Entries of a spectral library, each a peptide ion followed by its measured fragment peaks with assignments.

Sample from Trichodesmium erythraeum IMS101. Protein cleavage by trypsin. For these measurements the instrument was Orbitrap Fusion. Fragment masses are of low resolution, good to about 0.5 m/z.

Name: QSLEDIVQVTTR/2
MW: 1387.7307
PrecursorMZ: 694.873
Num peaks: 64
130.17 12
136.10 27
171.07 16
175.15 17 y1
187.14 54
188.09 13
198.03 14 b2-H2O
199.11 13
200.09 11
201.04 15
215.09 49
216.10 11 b2
217.10 14
226.06 11
235.07 15
314.08 18
318.06 11
320.10 17
332.11 12
358.15 16
377.18 15 y3
389.20 11
431.20 15
454.20 11
459.24 12 y4-NH3
476.26 13 y4
545.23 12 a5
546.26 15
555.25 16 b5-H2O
556.22 25 b5-NH3
563.25 100
564.23 42
565.18 16
587.26 12 y5-NH3 or y10^2
604.36 29 y5
615.29 11
676.36 19
677.35 19
685.77 11 prec-H2O^2
686.34 15
703.33 36 y6
704.37 16 y6+i
760.38 15
816.44 38 y7
817.52 14 y7+i
842.45 14
843.47 13
846.36 40
847.36 35
910.47 25
911.44 16
912.39 12
931.51 32 y8
932.42 19 y8+i
1009.41 48
1010.44 47
1011.46 25
1060.49 34 y9
1061.55 13 y9+i
1073.48 18
1074.40 19
1109.46 11
1173.53 19 y10
1174.54 14 y10+i
Match confidence: secure, 99%